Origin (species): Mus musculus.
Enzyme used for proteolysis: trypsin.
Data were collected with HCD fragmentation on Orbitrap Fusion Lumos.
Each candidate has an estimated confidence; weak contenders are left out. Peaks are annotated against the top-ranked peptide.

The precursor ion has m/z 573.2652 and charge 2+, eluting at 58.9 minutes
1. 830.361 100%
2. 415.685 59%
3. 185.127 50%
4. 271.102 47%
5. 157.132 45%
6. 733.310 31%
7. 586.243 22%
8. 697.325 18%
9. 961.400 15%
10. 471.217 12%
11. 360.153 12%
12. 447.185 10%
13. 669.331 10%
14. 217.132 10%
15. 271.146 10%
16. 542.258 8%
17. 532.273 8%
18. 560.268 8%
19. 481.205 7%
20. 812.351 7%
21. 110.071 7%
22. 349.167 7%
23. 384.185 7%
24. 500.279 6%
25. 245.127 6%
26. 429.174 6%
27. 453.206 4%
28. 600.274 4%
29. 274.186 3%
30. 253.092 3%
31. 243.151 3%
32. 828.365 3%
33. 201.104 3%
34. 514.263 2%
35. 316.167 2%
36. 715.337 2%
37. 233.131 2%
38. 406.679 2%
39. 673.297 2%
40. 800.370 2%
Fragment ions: 271.102 y2, 384.185 y3, 471.217 y4, 586.243 y5, 733.310 y6, 830.361 y7, 415.685 y7++, 961.400 y8, 481.205 y8++, 185.127 b2, 316.167 b3, 253.092 y2-H2O, 453.206 y4-H2O, 812.351 y7-H2O, 406.679 y7-H2O++, 157.132 a2, 217.132 int PF-CO, 245.127 int PF, 360.153 int PFD, 447.185 int PFDS, 560.268 int PFDSL, 697.325 int PFDSLH, 110.071 imm H
Peptide: ALMPFDSLHD
ID confidence: 0.99
Modified residues: none; Elemental formula: C51H76N12O16S; Mass error: -5.6 ppm; Intensity explained: 86%; Bond coverage: 7 of 9; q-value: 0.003; Source protein: Myeloperoxidase (Mpo, P11247); Protein positions: 349-358; Observed mass: 1144.516 Da; Order not fixed by the main ion series: A1-L2, H9-D10